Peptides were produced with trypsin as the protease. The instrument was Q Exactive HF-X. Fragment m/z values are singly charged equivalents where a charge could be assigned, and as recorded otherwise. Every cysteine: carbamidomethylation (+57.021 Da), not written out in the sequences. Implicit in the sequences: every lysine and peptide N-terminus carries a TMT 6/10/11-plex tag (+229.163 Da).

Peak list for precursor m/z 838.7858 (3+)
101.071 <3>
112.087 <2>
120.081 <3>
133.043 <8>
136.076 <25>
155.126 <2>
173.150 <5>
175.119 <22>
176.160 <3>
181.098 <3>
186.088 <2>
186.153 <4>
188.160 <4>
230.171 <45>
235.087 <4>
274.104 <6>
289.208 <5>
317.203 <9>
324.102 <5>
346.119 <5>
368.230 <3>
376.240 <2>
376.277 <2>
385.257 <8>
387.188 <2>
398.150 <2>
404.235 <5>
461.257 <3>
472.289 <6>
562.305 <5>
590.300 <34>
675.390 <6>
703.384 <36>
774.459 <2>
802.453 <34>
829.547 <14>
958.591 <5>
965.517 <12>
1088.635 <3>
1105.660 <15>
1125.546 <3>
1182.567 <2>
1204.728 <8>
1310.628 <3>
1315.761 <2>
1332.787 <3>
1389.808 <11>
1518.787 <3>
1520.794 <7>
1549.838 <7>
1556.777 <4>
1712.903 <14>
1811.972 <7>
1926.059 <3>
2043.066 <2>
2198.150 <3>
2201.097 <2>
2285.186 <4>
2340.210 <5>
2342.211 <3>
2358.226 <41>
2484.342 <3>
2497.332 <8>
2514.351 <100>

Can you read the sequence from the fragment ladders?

The neutral mass calculated from the precursor m/z 838.7858 and charge 3+ is 2513.336 Da.

Starting from water plus a proton (19.018), the y series reads from the C-terminus:
y1 175.119: +156.101 = R
y3 385.257: +210.138 = maybe L/I + P; order not shown
y4 472.289: +87.032 = S
y5 829.547: +357.258 = K(+229.16)
y6 958.591: +129.044 = E
y7 1105.660: +147.069 = F
y8 1204.728: +99.068 = V
y9 1332.787: +128.059 = Q
y10 1389.808: +57.021 = G
y11 1549.838: +160.030 = C(+57.02)
y12 1712.903: +163.065 = Y
y13 1811.972: +99.069 = V
y(n) 2198.150: +386.178 = residues not identified by this step
Remainder from the last y ion to MH+: 316.19 = S with the terminal +229.16

b series read N-terminus first; origin at a proton (1.007):
b1 317.203: +316.196 = S with the terminal +229.16
b2 404.235: +87.032 = S
b3 461.257: +57.022 = G
b4 590.300: +129.043 = E
b5 703.384: +113.084 = L/I
b6 802.453: +99.069 = V
b7 965.517: +163.064 = Y
b8 1125.546: +160.029 = C(+57.02)
b9 1182.567: +57.021 = G
b10 1310.628: +128.061 = Q
b12 1556.777: +246.149 = maybe F + V; order not shown
b14 2043.066: +486.289 = maybe E + K(+229.16); order not shown

These singly charged ions give only part of the sequence: SSGELVYCGQVFEKS{210.138}R. L = Leu or Ile.

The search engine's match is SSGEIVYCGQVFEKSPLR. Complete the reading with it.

- PL: calculated 210.137, observed 210.138
The whole peptide comes to 2513.335 Da, against 2513.336 measured.

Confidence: secure
Explained peaks:
- 101.07: Q immonium
- 112.09: R-NH3 immonium
- 120.08: F immonium
- 133.04: C(cam) immonium
- 136.08: Y immonium
- 175.12: y1+
- 186.09: int(GQ)
- 230.17: tag ion
- 274.10: int(SGE)
- 289.21: a1+
- 317.20: b1+
- 324.10: int(YC)
- 346.12: int(CGQ)
- 368.23: y3-NH3+
- 376.24: a2+
- 385.26: y3+
- 387.19: int(SGEI)
- 404.24: b2+
- 461.26: b3+
- 472.29: y4+
- 562.31: a4+
- 590.30: b4+
- 675.39: a5+
- 703.38: b5+
- 774.46: a6+
- 802.45: b6+
- 829.55: y5+
- 958.59: y6+
- 965.52: b7+
- 1088.64: y7-NH3+
- 1105.66: y7+
- 1125.55: b8+
- 1182.57: b9+
- 1204.73: y8+
- 1310.63: b10+
- 1315.76: y9-NH3+
- 1332.79: y9+
- 1389.81: y10+
- 1549.84: y11+
- 1556.78: b12+
- 1712.90: y12+
- 1811.97: y13+
- 2043.07: b14+
- 2198.15: y17+
- 2514.35: prec+